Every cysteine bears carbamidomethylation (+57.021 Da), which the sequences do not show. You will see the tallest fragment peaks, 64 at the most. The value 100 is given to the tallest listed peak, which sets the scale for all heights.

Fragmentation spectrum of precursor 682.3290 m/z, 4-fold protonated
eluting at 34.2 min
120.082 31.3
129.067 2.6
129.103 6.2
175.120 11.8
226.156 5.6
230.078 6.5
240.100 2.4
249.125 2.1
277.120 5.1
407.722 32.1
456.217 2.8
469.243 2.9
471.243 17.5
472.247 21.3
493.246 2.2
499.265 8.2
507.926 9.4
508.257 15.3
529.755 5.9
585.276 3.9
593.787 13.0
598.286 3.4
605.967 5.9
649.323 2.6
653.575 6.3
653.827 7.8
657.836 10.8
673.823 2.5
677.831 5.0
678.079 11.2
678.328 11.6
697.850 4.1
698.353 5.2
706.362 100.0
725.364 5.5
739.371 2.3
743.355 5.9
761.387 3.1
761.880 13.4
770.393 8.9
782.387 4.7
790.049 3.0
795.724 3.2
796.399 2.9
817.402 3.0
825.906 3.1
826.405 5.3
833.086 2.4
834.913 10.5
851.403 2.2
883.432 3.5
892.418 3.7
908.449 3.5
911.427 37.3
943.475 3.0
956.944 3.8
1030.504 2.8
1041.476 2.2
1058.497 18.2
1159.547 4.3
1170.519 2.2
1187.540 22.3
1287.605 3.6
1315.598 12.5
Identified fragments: y11++ at 706.362, b8 at 911.427, y6++ at 407.722, imm(F) at 120.082, b10 at 1187.540, b9 at 1058.497, y11+++ at 471.243, b13-H2O++ at 761.880, y9++ at 593.787, b11 at 1315.598, y1 at 175.120, precursor-NH3++++ iso1 at 678.328, precursor-NH3++++ at 678.079, y10++ at 657.836, b14++ at 834.913, y12++ at 770.393, b4 at 499.265, y21++++ iso1 at 653.827, b2 at 230.078, y21++++ at 653.575, y18+++ at 743.355, y14+++ at 605.967, b9++ at 529.755, internal PK at 226.156, b6 at 725.364, b14-H2O++ iso1 at 826.405, y11-NH3++ iso1 at 698.353, internal EF at 277.120, precursor-H2O++++ at 677.831, b7 at 782.387, a10 at 1159.547, y11-NH3++ at 697.850, b16++ at 956.944, b15++ at 892.418, a11 at 1287.605, a8 at 883.432, y14++ at 908.449, internal PKQDE at 598.286, b14-H2O++ at 825.906, y12-H2O++ at 761.387, y7 at 943.475, internal PKQD at 469.243, a9 at 1030.504, b8++ at 456.217, y10-NH3++ at 649.323, y20+++ at 833.086, b9-NH3 at 1041.476, b21+++ at 851.403, b10-NH3 at 1170.519, internal EF-CO at 249.125
Possible sequences:
#1 DNLRPEGEFEQPKQDEWRPAER (99%)
Modifications: none
Formula: C117H176N36O40
Monoisotopic mass: 2725.2845 Da
Precursor mass error: +0.9 ppm
Cleavages seen: 15 of 21
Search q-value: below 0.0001
Protein match: Titin isoform X1 (LOC113495447, A0A7E5VNR1)
Protein's organism: Trichoplusia ni
Observed mass: 2725.287 Da
Order taken from the database: L3-R4, P5-E6, W17-E21

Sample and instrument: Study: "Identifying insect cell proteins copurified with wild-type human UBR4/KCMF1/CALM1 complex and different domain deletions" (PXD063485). The origin of the sample is Trichoplusia ni. Experimental condition: strain: High Five cells; material: purified recombinant human UBR4/KCMF1/CALM1 complex with copurified insect proteins; extract: HisTrap affinity and size-exclusion purification. Protease for the digest: trypsin. Setup: Orbitrap Exploris 480, HCD.